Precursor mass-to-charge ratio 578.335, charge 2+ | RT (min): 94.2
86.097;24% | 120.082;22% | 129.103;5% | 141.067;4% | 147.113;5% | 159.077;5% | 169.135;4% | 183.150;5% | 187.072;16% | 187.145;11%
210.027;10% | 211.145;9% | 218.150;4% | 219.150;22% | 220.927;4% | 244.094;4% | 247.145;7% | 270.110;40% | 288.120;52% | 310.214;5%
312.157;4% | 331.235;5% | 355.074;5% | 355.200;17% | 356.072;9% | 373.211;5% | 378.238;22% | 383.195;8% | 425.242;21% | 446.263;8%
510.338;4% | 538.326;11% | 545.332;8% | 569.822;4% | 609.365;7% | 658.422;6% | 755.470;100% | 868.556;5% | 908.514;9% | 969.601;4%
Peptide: ADTLPLVDIAK
Confidence in the match: 0.99
PTMs: none
Molecular formula: C52H90N12O17
Share of listed intensity explained: 73%
Backbone bonds with an ion: 9 of 10
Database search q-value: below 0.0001
Observed mass: 1154.655 Da
Fragment ions:
86.097;24% "immonium L/I" | 120.082;22% "unassigned" | 129.103;5% "y1-18" | 141.067;4% "unassigned" | 147.113;5% "y1" | 159.077;5% "a2" | 169.135;4% "unassigned" | 183.150;5% "LP-28 internal" | 187.072;16% "b2" | 187.145;11% "unassigned"
210.027;10% "unassigned" | 211.145;9% "LP internal" | 218.150;4% "y2" | 219.150;22% "unassigned" | 220.927;4% "unassigned" | 244.094;4% "unassigned" | 247.145;7% "unassigned" | 270.110;40% "b3-18" | 288.120;52% "b3" | 310.214;5% "PLV internal"
312.157;4% "unassigned" | 331.235;5% "y3" | 355.074;5% "unassigned" | 355.200;17% "unassigned" | 356.072;9% "unassigned" | 373.211;5% "unassigned" | 378.238;22% "y7^2" | 383.195;8% "b4-18" | 425.242;21% "PLVD internal" | 446.263;8% "y4"
510.338;4% "unassigned" | 538.326;11% "PLVDI internal" | 545.332;8% "y5" | 569.822;4% "precursor-17^2" | 609.365;7% "PLVDIA internal" | 658.422;6% "y6" | 755.470;100% "y7" | 868.556;5% "y8" | 908.514;9% "unassigned" | 969.601;4% "y9"

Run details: Peptides were produced with trypsin as the protease. Instrument of acquisition: Q Exactive.